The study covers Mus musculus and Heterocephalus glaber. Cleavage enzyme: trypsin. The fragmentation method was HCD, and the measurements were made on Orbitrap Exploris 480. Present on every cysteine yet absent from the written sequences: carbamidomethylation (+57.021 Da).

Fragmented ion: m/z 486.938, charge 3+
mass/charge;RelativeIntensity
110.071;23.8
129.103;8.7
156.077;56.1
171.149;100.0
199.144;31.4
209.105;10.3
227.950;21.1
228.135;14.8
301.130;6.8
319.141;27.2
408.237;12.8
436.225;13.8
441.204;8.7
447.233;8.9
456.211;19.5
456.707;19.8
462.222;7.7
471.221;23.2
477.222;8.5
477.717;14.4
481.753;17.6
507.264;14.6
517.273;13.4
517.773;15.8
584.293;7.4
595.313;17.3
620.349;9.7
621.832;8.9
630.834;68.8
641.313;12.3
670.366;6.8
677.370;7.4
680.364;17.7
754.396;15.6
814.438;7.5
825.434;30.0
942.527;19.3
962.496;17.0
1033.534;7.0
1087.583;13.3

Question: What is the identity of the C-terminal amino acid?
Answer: Residue: histidine (H).

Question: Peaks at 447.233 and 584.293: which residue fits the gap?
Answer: That is a gap of 137.060, so it matches histidine (H) (residue mass 137.059).

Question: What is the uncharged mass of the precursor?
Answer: Using (m/z − 1.00728) × 3, the mass is 1457.792 Da.

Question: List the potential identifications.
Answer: VVAGVAHALGHKYH
Confidence: almost certain

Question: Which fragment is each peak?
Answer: 171.149 -> a2, 630.834 -> y12(2+), 156.077 -> y1, 199.144 -> b2, 825.434 -> y7, 319.141 -> y2, 110.071 -> imm H, 680.364 -> y13(2+), 481.753 -> y8(2+), 595.313 -> y11(2+), 962.496 -> y8, 517.773 -> y9(2+) isotope, 754.396 -> y6, 228.135 -> int VAG, 517.273 -> y9(2+), 641.313 -> y5, 209.105 -> int AH, 447.233 -> y3, 584.293 -> y4, 1033.534 -> y9, 301.130 -> y2-18

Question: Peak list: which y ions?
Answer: y1, y2, y3, y4, y5, y6, y7, y8, y9, y11, y12 and y13.

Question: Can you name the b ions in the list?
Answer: b2.